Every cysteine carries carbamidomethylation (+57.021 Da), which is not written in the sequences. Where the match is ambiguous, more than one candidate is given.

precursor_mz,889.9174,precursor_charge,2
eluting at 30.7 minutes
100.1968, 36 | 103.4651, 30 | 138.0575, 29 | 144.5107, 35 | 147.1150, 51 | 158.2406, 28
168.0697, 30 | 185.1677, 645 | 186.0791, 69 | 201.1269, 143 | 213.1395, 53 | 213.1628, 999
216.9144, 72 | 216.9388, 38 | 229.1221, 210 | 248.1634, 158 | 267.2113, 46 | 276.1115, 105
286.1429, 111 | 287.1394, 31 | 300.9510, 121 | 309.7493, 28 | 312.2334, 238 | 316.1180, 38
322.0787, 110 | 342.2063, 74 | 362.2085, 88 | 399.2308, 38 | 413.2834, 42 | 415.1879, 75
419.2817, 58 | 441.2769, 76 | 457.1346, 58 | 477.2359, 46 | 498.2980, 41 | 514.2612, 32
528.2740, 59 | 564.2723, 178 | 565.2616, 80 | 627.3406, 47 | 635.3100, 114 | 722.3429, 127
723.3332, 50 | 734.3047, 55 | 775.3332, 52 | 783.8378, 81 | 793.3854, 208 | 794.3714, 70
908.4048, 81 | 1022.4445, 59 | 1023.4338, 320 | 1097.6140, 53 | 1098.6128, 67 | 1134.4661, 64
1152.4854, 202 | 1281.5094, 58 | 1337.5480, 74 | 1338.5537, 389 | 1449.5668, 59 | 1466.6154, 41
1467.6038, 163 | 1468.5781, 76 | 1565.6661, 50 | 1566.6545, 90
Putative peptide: VIVEGEEN[+0.9840]DASASDNTK 0.98
Modified residues: deamidation on N8; Error: +19.6 ppm; Explained intensity: 76%; Backbone bonds with an ion: 15 of 16; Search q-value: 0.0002; Source protein: Chromosomal replication initiator protein DnaA (dnaA, A0A1D2KLJ2); Location: 78-94; Measured neutral mass: 1777.820 Da; Stretches of unproven order: V1-I2
Fragment assignments: 147.1150 -> y1+, 185.1677 -> a2+, 201.1269 -> internal VE-CO, 213.1628 -> b2+, 229.1221 -> internal VE, 248.1634 -> y2+, 286.1429 -> internal VEG, 312.2334 -> b3+, 316.1180 -> internal EGE, 342.2063 -> internal IVE, 362.2085 -> y3+, 399.2308 -> internal IVEG, 413.2834 -> a4+, 415.1879 -> internal VEGE, 441.2769 -> b4+, 477.2359 -> y4+, 498.2980 -> b5+, 564.2723 -> y5+, 627.3406 -> b6+, 635.3100 -> y6+, 722.3429 -> y7+, 734.3047 -> y14++, 775.3332 -> y15-NH3++, 783.8378 -> y15++, 793.3854 -> y8+, 908.4048 -> y9+, 1023.4338 -> y10+, 1134.4661 -> y11-H2O+, 1152.4854 -> y11+, 1281.5094 -> y12+, 1338.5537 -> y13+, 1449.5668 -> y14-H2O+, 1467.6038 -> y14+, 1566.6545 -> y15+

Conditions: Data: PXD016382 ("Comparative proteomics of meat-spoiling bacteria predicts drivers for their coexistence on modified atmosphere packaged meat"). Recorded for this sample: material: bacterial cells; medium: meat simulation medium; time: exponential growth phase. Protease used: trypsin. How were the spectra acquired? On Q Exactive HF-X, using HCD.